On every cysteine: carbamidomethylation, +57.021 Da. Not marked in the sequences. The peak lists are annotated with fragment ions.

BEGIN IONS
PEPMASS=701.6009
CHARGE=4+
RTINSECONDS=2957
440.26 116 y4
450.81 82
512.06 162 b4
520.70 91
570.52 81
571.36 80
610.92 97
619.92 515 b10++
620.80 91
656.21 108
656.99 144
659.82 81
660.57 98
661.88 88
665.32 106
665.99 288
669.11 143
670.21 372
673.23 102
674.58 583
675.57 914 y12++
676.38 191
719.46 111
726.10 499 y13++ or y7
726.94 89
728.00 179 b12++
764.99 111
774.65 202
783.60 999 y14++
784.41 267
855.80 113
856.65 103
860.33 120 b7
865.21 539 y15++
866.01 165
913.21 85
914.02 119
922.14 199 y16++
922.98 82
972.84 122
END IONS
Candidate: RLNQSTCTNYDTPLWLNTGKPPAR - 90%
Modified residues: only the fixed ones
Precursor error: -4.5 ppm
Matched intensity: 49%
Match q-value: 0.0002
Measured neutral mass: 2802.374 Da
Order taken from the database: R1-Q4, S5-C7, D11-T12, P13-K20, P21-R24

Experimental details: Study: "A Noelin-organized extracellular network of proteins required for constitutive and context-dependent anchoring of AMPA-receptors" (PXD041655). The study's record names Mus musculus and Rattus norvegicus. Recorded for this sample: method: Orbitrap Elite, nanoLC-MS/MS, CID top-10, positive; genotype: wild type; treatment: affinity purification with anti-GluA1-4 antibody mix. Proteolytic enzyme: trypsin. Fragmentation technique: CID. MS2 resolution: low (0.5 m/z tolerance).